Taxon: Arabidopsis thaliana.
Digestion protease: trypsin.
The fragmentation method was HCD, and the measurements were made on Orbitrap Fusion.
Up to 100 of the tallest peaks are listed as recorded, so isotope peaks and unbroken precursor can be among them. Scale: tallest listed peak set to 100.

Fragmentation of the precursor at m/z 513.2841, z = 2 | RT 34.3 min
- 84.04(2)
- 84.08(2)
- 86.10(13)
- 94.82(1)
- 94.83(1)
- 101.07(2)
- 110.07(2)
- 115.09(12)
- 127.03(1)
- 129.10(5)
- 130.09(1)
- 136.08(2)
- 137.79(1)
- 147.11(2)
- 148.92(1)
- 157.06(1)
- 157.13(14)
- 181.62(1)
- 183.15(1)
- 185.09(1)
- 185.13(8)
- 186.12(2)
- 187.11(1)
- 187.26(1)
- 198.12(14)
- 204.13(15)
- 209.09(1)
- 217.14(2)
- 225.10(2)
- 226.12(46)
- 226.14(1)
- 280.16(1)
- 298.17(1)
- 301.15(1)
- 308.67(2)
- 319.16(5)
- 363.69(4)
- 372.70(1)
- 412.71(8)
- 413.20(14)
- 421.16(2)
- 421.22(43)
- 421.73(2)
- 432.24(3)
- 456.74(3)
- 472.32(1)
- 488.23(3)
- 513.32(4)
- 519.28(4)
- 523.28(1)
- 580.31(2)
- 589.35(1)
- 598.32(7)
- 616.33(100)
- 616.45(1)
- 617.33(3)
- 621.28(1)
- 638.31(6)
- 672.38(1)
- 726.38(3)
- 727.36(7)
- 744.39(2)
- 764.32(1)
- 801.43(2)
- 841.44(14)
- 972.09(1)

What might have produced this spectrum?
LAPQPSLDGK [high, 99%]

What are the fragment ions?
84.04 immonium Q-NH3, 84.08 immonium K-NH3, 86.10 immonium L/I, 101.07 immonium Q, 129.10 y1-H2O, 130.09 y1-NH3, 147.11 y1, 157.13 a2, 185.09 int. PS, 185.13 b2, 186.12 y2-H2O, 187.11 y2-NH3, 198.12 int. PQ-CO, 204.13 y2, 226.12 int. PQ, 280.16 int. PSL-H2O, 298.17 int. PSL, 301.15 y3-H2O, 308.67 y6 2+, 319.16 y3, 363.69 y7-H2O 2+, 372.70 y7 2+, 412.71 y8-NH3 2+, 413.20 int. PSLD, 421.22 y8 2+, 421.73 y8 2+ 13C, 432.24 y4, 456.74 y9 2+, 519.28 y5, 598.32 y6-H2O, 616.33 y6, 617.33 y6 13C, 638.31 int. PQPSLD, 726.38 y7-H2O, 727.36 y7-NH3, 744.39 y7, 841.44 y8

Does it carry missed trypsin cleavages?
There are none.

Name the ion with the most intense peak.
m/z 616.33 is assigned as y6, that is, the last 6 residues (PSLDGK), charge 1+.